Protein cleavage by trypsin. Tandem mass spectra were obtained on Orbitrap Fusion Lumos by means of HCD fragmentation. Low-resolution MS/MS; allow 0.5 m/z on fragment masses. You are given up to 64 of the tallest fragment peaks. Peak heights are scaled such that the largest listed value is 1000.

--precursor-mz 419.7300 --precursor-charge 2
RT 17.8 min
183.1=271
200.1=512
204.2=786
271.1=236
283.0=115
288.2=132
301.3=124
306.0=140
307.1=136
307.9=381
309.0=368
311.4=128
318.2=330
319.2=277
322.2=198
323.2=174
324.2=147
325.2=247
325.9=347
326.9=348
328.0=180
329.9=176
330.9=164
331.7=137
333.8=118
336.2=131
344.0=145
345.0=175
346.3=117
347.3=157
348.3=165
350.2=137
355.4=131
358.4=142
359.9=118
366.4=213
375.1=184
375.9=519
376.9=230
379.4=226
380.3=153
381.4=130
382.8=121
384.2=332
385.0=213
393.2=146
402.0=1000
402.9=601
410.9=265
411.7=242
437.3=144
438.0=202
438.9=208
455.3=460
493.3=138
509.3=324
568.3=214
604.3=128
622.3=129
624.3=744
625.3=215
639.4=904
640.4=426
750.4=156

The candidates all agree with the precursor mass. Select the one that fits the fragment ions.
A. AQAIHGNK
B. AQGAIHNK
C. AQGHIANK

Candidate A, AQAIHGNK. The b and y ions that match come to 8 for A, 5 for B and 5 for C.

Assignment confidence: near certain, 98%
Fragment matches: 183.1 is b2-NH3, 200.1 is b2, 271.1 is b3, 318.2 is y3, 384.2 is b4, 410.9 is precursor-H2O++, 455.3 is y4, 568.3 is y5, 622.3 is y6-NH3, 639.4 is y6, 640.4 is y6 M+1, 750.4 is y7-NH3